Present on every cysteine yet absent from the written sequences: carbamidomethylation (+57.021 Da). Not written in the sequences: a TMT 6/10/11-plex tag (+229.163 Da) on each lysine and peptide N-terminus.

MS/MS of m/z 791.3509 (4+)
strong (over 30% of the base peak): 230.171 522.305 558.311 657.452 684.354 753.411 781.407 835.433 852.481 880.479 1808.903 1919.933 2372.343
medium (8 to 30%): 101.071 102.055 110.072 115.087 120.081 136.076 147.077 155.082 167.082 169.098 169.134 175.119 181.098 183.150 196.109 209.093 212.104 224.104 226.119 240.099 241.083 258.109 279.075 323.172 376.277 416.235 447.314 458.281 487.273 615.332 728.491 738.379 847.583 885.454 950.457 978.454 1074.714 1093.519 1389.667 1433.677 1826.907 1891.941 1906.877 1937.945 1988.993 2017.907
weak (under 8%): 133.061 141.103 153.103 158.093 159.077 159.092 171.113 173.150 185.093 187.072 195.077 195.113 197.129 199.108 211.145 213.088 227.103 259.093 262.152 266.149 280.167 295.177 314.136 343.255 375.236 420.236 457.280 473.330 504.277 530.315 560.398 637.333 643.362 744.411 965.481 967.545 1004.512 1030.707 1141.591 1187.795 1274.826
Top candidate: GEAAGS[+79.9663]PVPT[+79.9663]PPRS[+79.9663]PAQEEPTDFLSR
Chance of being right: 98%
Chemical formula: C124[13C]4H204N34[15N]O52P3
Calculated monoisotopic mass: 3161.3712 Da
Mass error: +1.0 ppm
Matched intensity: 40%
From protein: Bcl-2-like protein 12 (BCL2L12, Q9HB09)
Protein positions: 24-49
Residues whose order the peaks leave open: G1-E2, S6-V8, P9-T10, P11-S14, P15-Q17
Explained peaks:
175.119  y1
262.152  y2
375.236  y3
522.305  y4
637.333  y5
738.379  y6
835.433  y7
1093.519  y9
1389.667  y12
1906.877  y16
416.235  b2
487.273  b3
558.311  b4
615.332  b5
978.454  b8
158.093  y1-NH3
1808.903  y16-H3PO4
684.354  b6-H3PO4
781.407  b7-H3PO4
880.479  b8-H3PO4
530.315  a4
950.457  a8
314.136  internal-PTD
101.071  imm Q
102.055  imm E
120.081  imm F
230.171  intact tag

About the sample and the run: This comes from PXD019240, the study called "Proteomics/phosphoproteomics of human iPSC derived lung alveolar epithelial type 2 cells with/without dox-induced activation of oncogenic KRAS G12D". The material is from Homo sapiens. Sample details: strain: iPSC line with NKX2-1 GFP and SFTPC tdTomato reporters; material: iPSC-derived alveolar epithelial type 2 cells; genotype: doxycycline-inducible KRAS G12D in AAVS1; extract: phosphopeptide enrichment; tmt mix: doxycycline vs vehicle. Proteins were subjected to digestion with trypsin. These spectra were measured on Q Exactive HF-X. Multiply charged fragments may be listed at their singly charged m/z, since the data were charge-deconvoluted.